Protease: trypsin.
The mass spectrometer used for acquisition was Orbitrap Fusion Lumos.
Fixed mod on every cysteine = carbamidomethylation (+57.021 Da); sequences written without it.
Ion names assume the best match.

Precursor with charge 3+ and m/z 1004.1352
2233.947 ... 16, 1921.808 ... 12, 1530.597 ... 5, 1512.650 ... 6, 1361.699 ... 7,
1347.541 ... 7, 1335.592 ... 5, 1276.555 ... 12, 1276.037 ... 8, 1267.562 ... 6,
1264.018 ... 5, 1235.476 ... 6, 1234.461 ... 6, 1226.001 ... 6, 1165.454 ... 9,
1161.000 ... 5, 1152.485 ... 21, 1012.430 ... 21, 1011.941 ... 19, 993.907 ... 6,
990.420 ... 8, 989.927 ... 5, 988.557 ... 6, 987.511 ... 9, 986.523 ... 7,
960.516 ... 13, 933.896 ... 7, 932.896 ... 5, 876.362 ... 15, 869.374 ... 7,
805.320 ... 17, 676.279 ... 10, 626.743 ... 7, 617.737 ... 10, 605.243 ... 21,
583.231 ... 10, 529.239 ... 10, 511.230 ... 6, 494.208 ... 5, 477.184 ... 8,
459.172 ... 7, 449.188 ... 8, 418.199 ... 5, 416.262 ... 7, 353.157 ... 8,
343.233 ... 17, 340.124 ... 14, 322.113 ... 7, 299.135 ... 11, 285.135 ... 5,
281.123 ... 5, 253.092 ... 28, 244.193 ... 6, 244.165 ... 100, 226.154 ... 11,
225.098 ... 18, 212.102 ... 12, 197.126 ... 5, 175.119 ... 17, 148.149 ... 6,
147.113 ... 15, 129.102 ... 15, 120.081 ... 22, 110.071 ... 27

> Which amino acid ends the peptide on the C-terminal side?
It is lysine (K).

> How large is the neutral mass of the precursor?
Neutral mass: 3009.384 Da; formula: (m/z − 1.00728) × 3.

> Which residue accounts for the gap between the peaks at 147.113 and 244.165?
Spacing 97.052 -> proline (P), residue mass 97.053.

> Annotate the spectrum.
y1 147.113
y2 244.165
y3 343.233
y9 988.557
y13 1361.699
b2 253.092
b3 340.124
b4 477.184
b5 605.243
b6 676.279
b7 805.320
b8 876.362
b11 1165.454
b11 2+ 583.231
b12 2+ 626.743
b14 1512.650
b17 2+ 932.896
b18 1921.808
b19 2+ 1011.941
b21 2233.947
b22 2+ 1161.000
y1-H2O 129.102
y2-H2O 226.154
b3-H2O 322.113
b4-H2O 459.172
b12-H2O 1234.461
b12-NH3 1235.476
b12-H2O 2+ 617.737
b13-H2O 1347.541
b22-NH3 2+ 1152.485
b23-NH3 2+ 1226.001
b24-H2O 2+ 1276.037
b24-NH3 2+ 1276.555
a2 225.098
a4 449.188
VP internal 197.126
PN internal 212.102
PNS-H2O internal 281.123
FH internal 285.135
PNS internal 299.135
SHQ internal 353.157
imm(H) 110.071
imm(F) 120.081

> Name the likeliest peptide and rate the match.
DHSHQAEASSDSIFHSQGTPNSFTVVPK [99%]

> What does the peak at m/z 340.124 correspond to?
The identity of the m/z 340.124 peak is b3: the first 3 residues (DHS), charge 1+.

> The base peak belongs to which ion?
The ion observed at m/z 244.165 is y2. It represents the last 2 residues (PK), charge 1+.

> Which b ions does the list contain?
b2, b3, b4, b5, b6, b7, b8, b11, b12, b14, b17, b18, b19, b21 and b22.

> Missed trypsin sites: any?
No missed cleavages.